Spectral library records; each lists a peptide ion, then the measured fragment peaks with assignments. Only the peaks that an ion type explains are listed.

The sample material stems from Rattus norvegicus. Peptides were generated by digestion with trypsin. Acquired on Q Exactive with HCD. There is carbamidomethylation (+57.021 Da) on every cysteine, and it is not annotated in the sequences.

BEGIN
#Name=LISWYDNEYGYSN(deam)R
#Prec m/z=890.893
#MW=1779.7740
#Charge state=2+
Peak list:
159.092 (rel. int. 0.42) imm. W
175.119 (rel. int. 0.32) y1
199.181 (rel. int. 0.91) a2
227.175 (rel. int. 0.45) b2
246.124 (rel. int. 0.39) internal-SW-CO
272.135 (rel. int. 0.08) y2-H2O
274.118 (rel. int. 0.49) internal-SW
290.145 (rel. int. 0.19) y2
296.198 (rel. int. 0.11) b3-H2O
314.209 (rel. int. 0.20) b3
377.177 (rel. int. 0.22) y3
482.276 (rel. int. 0.10) b4-H2O
540.242 (rel. int. 0.07) y4
597.262 (rel. int. 0.35) y5
760.328 (rel. int. 0.37) y6
1003.412 (rel. int. 0.46) y8
1101.419 (rel. int. 0.07) y9-NH3
1118.438 (rel. int. 0.74) y9
1281.502 (rel. int. 1.00) y10
1467.588 (rel. int. 0.26) y11
1554.611 (rel. int. 0.77) y12
END
How sure: 98%

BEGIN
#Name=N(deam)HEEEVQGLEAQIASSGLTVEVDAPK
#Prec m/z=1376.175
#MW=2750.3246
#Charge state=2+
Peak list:
244.166 (rel. int. 1.00) y2
315.202 (rel. int. 0.48) y3
430.232 (rel. int. 0.40) y4
529.301 (rel. int. 0.26) y5
640.212 (rel. int. 0.61) b5
739.289 (rel. int. 0.77) b6
757.401 (rel. int. 0.29) y7
867.347 (rel. int. 0.29) b7
1037.451 (rel. int. 0.43) b9
1166.486 (rel. int. 0.48) b10
1202.623 (rel. int. 0.50) y12
1237.528 (rel. int. 0.41) b11
1273.659 (rel. int. 0.64) y13
1365.592 (rel. int. 0.33) b12
1386.747 (rel. int. 0.39) y14
1884.987 (rel. int. 0.50) y19
END
How sure: 98%

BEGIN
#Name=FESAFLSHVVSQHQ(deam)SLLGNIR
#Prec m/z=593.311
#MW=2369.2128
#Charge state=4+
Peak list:
143.118 (rel. int. 0.11) internal-LG-CO
159.077 (rel. int. 0.12) internal-SA
171.113 (rel. int. 0.09) internal-LG
175.119 (rel. int. 0.22) y1
249.123 (rel. int. 1.00) a2
277.118 (rel. int. 0.41) b2
306.145 (rel. int. 0.26) internal-SAF
324.166 (rel. int. 0.11) internal-SHV
459.268 (rel. int. 0.28) y4
572.353 (rel. int. 0.25) y5
685.437 (rel. int. 0.14) y6
772.464 (rel. int. 0.53) y7
838.456 (rel. int. 0.09) y15^2
901.519 (rel. int. 0.33) y8
1038.554 (rel. int. 0.18) y9
1253.648 (rel. int. 0.12) y11
1352.720 (rel. int. 0.09) y12
END
How sure: 95%